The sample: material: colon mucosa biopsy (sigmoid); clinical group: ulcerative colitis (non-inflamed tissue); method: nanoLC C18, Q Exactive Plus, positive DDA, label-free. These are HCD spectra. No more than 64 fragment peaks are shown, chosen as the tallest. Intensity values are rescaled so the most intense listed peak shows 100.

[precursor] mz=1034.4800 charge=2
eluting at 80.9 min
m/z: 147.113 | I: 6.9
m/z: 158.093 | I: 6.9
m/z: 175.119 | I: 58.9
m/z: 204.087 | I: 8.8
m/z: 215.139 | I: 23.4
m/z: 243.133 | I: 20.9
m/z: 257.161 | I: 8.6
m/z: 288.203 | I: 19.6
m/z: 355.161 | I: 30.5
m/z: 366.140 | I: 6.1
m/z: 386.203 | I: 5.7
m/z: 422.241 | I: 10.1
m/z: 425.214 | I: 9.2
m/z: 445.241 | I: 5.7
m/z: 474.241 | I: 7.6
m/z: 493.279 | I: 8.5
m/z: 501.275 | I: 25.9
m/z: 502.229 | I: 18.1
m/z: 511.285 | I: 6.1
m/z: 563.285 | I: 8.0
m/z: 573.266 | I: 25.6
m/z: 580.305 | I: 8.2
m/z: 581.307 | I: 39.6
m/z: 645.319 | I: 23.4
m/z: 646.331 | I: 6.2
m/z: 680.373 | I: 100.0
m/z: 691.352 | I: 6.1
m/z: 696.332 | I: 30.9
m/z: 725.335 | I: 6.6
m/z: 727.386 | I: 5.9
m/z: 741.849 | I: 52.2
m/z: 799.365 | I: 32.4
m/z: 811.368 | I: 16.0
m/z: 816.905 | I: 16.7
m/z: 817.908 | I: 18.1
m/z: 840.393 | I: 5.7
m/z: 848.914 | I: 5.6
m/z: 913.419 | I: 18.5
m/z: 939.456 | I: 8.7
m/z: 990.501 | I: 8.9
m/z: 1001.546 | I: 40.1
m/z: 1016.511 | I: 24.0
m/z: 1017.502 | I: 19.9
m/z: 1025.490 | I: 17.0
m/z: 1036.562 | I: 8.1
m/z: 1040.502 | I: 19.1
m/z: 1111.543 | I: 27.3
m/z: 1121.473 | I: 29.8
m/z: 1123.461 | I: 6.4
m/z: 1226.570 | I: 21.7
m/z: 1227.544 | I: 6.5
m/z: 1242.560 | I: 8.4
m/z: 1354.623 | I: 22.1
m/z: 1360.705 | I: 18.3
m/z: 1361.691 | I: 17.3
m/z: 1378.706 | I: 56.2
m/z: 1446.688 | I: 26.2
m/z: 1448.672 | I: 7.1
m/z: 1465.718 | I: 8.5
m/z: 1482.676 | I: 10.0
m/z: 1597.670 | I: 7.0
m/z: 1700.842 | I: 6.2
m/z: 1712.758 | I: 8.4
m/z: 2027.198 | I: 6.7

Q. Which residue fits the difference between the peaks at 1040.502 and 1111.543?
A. The step is 71.041; alanine (A) has residue mass 71.037 and matches it.

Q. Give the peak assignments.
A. 175.119 y1 +R, 425.214 y3 +YS, 581.307 y5 +GV, 696.332 y6 +D, 811.368 y7 +D, 939.456 y8 +K, 1040.502 y9 +T, 1111.543 y10 +A, 1226.570 y11 +D, 1354.623 y13 +GA, 1482.676 y15 +GA, 741.849 y15^2, 799.365 y16^2 +N(+0.98), 1712.758 y17 +D, 913.419 y18^2 +L, 243.133 b2 +EL, 158.093 y1-NH3, 563.285 y5-H2O, 215.139 a2, 1025.490 precursor-H2O^2

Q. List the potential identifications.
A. ELLDN(+0.98)GAGADATKDDGVYSR, 0.99

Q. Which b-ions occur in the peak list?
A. b2.